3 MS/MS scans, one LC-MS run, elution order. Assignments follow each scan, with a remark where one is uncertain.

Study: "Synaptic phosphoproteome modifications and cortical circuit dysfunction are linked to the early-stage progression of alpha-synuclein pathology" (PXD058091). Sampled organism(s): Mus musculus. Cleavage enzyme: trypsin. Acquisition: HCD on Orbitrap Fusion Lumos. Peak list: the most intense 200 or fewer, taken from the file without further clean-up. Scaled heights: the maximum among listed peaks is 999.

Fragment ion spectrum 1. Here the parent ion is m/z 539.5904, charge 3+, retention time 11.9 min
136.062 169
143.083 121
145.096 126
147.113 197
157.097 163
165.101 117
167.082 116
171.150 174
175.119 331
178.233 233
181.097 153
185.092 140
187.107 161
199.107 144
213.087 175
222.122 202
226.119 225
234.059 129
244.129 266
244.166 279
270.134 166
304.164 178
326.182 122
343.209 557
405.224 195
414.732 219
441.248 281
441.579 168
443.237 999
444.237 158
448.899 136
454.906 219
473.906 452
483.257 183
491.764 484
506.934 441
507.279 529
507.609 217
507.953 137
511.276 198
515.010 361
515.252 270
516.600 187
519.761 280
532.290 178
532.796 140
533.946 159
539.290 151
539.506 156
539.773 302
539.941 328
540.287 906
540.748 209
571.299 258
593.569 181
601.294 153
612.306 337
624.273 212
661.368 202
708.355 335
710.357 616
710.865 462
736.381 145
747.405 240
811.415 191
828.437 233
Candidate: VGS[+79.9663]TENIKHQPGGGR, likely; else VGST[+79.9663]ENIKHQPGGGR, long shot
Ion assignments, taking the likeliest candidate: 157.097 = b2, 175.119 = y1, 222.122 = y5++, 226.119 = b3-H3PO4, 443.237 = y5, 444.237 = y5 iso1, 506.934 = parent-H3PO4+++, 532.290 = y10++, 532.796 = y10++ iso1, 571.299 = y6, 708.355 = y7, 710.357 = y14-H3PO4++, 710.865 = y14-H3PO4++ iso1

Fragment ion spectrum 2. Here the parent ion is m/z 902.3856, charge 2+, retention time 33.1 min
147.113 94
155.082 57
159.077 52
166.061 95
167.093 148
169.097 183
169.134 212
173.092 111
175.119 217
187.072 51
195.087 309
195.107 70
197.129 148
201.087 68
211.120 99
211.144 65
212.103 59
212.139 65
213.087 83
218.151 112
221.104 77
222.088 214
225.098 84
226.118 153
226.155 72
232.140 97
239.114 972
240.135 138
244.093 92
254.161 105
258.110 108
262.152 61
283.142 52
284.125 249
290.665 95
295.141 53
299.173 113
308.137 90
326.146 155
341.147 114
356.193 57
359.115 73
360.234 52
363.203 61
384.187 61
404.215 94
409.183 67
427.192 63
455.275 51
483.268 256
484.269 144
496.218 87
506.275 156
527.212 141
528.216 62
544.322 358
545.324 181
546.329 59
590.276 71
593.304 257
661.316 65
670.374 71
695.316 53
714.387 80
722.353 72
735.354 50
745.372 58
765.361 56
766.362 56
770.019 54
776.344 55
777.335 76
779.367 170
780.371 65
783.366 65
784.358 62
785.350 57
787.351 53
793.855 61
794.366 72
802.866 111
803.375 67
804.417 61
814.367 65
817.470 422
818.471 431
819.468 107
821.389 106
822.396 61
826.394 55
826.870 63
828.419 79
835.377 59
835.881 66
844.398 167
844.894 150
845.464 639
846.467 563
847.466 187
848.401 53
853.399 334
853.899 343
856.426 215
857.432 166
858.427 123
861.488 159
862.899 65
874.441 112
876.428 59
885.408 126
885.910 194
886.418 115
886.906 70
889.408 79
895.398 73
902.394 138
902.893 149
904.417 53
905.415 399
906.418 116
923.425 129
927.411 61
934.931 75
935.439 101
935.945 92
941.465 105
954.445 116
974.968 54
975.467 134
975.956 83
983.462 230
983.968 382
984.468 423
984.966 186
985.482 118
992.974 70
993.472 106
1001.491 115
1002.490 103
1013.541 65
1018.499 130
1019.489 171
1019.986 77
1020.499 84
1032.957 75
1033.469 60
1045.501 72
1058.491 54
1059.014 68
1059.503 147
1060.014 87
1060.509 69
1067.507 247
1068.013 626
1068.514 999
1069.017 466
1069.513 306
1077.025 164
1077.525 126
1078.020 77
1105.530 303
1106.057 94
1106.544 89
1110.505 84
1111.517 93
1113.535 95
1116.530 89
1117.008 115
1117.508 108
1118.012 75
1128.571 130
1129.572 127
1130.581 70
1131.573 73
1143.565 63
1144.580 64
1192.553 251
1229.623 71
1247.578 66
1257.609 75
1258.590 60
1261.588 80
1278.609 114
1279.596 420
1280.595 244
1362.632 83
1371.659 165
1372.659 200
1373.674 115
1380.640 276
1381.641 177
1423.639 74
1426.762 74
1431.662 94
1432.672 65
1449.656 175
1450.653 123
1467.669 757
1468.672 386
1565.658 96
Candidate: THSTSSSIGS[+79.9663]GESPFSR, very likely; else THSTSSS[+79.9663]IGSGESPFSR, long shot
Ion assignments, taking the likeliest candidate: 175.119 = y1, 211.120 = a2, 221.104 = b2-H2O, 239.114 = b2, 262.152 = y2, 308.137 = b3-H2O, 326.146 = b3, 409.183 = b4-H2O, 427.192 = b4, 496.218 = b5-H2O, 506.275 = y4, 593.304 = y5, 722.353 = y6, 779.367 = y7, 780.371 = y7 iso1, 783.366 = b8-H2O, 802.866 = y16-H3PO4++, 803.375 = y16-H3PO4++ iso1, 853.399 = parent-H3PO4++, 853.899 = parent-H3PO4++ iso1, 905.415 = y9-H3PO4, 906.418 = y9-H3PO4 iso1, 927.411 = b10-H3PO4, 1018.499 = y10-H3PO4, 1105.530 = y11-H3PO4, 1192.553 = y12-H3PO4, 1279.596 = y13-H3PO4, 1280.595 = y13-H3PO4 iso1, 1380.640 = y14-H3PO4, 1381.641 = y14-H3PO4 iso1, 1467.669 = y15-H3PO4, 1468.672 = y15-H3PO4 iso1, 1565.658 = y15

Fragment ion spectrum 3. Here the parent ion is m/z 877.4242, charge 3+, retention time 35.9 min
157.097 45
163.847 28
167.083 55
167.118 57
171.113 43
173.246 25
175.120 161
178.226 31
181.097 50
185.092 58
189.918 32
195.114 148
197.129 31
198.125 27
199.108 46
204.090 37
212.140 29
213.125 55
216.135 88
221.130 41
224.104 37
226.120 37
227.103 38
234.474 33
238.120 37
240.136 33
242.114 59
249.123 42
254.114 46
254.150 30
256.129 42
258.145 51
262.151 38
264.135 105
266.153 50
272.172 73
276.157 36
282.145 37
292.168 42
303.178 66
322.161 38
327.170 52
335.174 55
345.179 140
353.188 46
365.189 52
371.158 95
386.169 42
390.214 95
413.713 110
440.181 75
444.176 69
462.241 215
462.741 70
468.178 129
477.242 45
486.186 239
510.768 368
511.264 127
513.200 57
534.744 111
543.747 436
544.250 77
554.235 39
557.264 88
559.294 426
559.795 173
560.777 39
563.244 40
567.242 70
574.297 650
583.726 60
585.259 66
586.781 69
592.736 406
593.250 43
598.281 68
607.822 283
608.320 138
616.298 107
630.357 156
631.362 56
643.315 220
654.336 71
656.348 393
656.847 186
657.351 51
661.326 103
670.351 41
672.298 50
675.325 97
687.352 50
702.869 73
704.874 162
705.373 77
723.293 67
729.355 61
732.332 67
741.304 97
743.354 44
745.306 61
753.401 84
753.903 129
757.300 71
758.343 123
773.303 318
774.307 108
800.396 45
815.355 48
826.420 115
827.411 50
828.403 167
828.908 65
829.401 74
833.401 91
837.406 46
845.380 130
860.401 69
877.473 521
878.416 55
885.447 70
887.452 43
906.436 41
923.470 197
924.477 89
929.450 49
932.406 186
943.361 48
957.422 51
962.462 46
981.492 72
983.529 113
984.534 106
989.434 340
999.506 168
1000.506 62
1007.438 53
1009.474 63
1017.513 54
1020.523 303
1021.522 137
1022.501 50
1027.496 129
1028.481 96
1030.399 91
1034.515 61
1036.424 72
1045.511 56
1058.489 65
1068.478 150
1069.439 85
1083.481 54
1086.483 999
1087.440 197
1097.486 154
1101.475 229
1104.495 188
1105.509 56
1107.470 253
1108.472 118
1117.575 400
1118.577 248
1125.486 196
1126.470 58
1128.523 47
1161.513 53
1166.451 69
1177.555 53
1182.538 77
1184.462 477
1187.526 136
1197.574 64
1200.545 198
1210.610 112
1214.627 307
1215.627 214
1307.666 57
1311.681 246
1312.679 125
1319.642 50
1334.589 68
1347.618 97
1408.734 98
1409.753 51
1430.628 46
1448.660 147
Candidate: ARSS[+79.9663]YGAPPSAPPPPPPPPPQGGSQR, toss-up; else ARS[+79.9663]SYGAPPSAPPPPPPPPPQGGSQR, toss-up
Ion assignments, taking the likeliest candidate: 175.120 = y1, 226.120 = internal-GAP, 238.120 = internal-PSA-H2O, 256.129 = internal-PSA, 264.135 = internal-PPS-H2O, 266.153 = internal-APP, 282.145 = internal-PPS, 292.168 = internal-PPP, 303.178 = y2, 365.189 = y7++, 390.214 = y3, 413.713 = y8++, 462.241 = y9++, 462.741 = y9++ iso1, 510.768 = y10++, 554.235 = b11-H2O++, 559.294 = y11++, 559.795 = y11++ iso1, 563.244 = b11++, 574.297 = internal-PPPPQG, 607.822 = y12++, 608.320 = y12++ iso1, 656.348 = y13++, 656.847 = y13++ iso1, 657.351 = y13++ iso2, 675.325 = b7-H3PO4, 704.874 = y14++, 705.373 = y14++ iso1, 729.355 = y7, 745.306 = a7, 753.401 = y15++, 753.903 = y15++ iso1, 773.303 = b7, 774.307 = b7 iso1, 826.420 = y8, 845.380 = b17-H2O++, 906.436 = y9-NH3, 923.470 = y9, 924.477 = y9 iso1, 1020.523 = y10, 1021.522 = y10 iso1, 1027.496 = b11-H3PO4, 1036.424 = b10-H2O, 1097.486 = a11, 1107.470 = b11-H2O, 1108.472 = b11-H2O iso1, 1117.575 = y11, 1118.577 = y11 iso1, 1125.486 = b11, 1214.627 = y12, 1215.627 = y12 iso1, 1311.681 = y13, 1312.679 = y13 iso1, 1408.734 = y14